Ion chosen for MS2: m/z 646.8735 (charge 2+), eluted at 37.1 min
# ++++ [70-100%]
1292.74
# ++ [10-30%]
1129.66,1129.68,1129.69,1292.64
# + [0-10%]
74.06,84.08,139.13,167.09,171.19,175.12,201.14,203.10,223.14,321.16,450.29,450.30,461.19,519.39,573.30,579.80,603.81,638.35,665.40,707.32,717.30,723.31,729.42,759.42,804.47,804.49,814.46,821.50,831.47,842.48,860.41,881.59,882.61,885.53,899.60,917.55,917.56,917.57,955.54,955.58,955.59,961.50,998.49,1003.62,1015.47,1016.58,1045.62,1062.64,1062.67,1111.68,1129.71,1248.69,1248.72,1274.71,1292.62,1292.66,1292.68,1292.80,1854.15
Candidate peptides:
1. TEQLRTIIRY | 0.90
Elemental formula: C57H97N17O17 | Precursor mass error: +5.9 ppm | Source protein: Dual E2 ubiquitin-conjugating enzyme/E3 ubiquitin-protein ligase BIRC6 (BIRC6, Q9NR09) | Protein positions: 2020-2029 | Neutral mass: 1291.732 Da
Ions assigned: 665.40: y5; 821.50: y6; 1062.64: y8; 842.48: b7; 955.54: b8; 1111.68: b9; 321.16: y2-NH3; 804.47: y6-NH3; 917.56: y7-NH3; 1045.62: y8-NH3; 203.10: a2; 638.35: parent-NH3 2+

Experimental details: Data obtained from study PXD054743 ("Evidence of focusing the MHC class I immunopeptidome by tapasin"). The sample was obtained from Homo sapiens. Conditions of this sample: strain: LCL 721.220; material: B-lymphoblast cell line; genotype: HLA-B*44:02 with tapasin; extract: MHC class I immunoaffinity purified peptides, acid eluted; fraction: 7. Enzyme field: none; sample not digested. The data come from TripleTOF 5600.